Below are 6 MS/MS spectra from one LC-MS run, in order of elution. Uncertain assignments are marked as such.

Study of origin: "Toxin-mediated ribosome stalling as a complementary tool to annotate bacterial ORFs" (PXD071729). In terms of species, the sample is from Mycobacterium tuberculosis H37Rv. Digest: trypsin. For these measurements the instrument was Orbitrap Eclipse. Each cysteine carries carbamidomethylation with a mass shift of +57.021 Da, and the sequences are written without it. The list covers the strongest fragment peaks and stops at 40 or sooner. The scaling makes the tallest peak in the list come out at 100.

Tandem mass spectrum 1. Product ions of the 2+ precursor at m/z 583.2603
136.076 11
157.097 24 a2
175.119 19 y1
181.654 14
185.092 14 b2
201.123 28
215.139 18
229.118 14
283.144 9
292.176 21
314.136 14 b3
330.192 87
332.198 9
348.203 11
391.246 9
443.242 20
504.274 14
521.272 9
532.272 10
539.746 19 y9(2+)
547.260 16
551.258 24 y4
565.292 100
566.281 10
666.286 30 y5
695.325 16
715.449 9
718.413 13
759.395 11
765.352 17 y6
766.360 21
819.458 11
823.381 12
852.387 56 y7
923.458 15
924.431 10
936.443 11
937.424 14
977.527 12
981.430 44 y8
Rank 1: SPESVDGW[Trp->Kynurenin]ER (85%)
Calculated mass: 1164.5047 Da | Precursor mass error: +1.1 ppm | Protein's organism: Mycobacterium tuberculosis | Observed mass: 1164.506 Da

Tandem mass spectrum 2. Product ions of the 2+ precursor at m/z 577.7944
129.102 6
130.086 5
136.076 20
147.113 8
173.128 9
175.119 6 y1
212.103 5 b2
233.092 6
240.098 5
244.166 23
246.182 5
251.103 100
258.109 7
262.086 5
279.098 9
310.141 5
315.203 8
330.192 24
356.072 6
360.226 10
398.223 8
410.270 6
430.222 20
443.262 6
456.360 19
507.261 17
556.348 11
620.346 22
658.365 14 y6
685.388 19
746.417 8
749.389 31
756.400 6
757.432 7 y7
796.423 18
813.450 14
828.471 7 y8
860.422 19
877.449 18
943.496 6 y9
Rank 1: NPDAVANVQAR (80%)
Observed mass: 1153.574 Da

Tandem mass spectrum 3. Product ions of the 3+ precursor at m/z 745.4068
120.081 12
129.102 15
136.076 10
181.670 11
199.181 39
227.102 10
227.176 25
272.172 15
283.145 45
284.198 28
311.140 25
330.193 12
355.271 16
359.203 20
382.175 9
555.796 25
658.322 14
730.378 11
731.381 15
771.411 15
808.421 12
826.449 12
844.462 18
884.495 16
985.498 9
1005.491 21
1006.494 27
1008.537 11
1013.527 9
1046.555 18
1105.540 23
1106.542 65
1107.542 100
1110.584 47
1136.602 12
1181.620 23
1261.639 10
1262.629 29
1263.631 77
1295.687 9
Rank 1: unidentified
Observed mass: 2233.199 Da

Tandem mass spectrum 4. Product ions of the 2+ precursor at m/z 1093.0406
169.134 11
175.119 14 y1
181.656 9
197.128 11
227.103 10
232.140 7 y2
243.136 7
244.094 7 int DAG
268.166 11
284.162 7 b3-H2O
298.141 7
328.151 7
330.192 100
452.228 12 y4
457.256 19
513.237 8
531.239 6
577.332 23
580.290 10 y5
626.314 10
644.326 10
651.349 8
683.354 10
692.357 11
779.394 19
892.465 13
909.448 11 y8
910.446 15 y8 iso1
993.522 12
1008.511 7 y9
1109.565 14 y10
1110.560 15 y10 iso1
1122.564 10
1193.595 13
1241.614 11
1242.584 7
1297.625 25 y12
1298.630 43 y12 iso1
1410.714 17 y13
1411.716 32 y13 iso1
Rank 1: TSLEDAGVLGMTVSEIQGYGR at M+2 (90%)
Calculated mass: 2182.0576 Da | Protein's organism: Mycobacterium tuberculosis | Observed mass: 2184.067 Da (M+2 peak)

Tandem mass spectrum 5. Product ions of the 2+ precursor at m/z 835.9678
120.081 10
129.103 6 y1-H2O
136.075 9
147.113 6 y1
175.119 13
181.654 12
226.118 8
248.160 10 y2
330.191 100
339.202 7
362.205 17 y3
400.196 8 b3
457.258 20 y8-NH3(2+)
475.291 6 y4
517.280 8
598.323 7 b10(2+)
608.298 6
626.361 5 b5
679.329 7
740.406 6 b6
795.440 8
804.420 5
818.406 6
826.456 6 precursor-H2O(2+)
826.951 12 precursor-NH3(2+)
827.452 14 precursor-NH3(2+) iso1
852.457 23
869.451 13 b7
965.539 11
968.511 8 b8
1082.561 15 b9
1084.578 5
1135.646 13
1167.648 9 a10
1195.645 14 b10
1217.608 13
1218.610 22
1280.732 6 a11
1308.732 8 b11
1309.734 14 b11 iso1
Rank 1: RQDLINEVNLLNTK at M+1 (99%)
Calculated mass: 1668.9159 Da | Protein's organism: Mycobacterium tuberculosis | Observed mass: 1669.921 Da (M+1 peak)

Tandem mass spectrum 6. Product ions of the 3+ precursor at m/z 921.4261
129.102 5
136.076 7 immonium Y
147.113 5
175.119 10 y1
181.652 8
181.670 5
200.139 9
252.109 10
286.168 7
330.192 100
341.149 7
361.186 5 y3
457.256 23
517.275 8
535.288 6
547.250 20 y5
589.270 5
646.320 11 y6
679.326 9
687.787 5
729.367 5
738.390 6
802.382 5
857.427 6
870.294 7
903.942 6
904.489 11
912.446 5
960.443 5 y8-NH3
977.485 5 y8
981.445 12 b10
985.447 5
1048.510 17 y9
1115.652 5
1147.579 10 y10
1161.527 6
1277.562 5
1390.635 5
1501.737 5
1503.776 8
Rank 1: LGNHANASSEVEYDGAVAW[Dioxidation]LVGEEGR (40%)
Observed mass: 2761.256 Da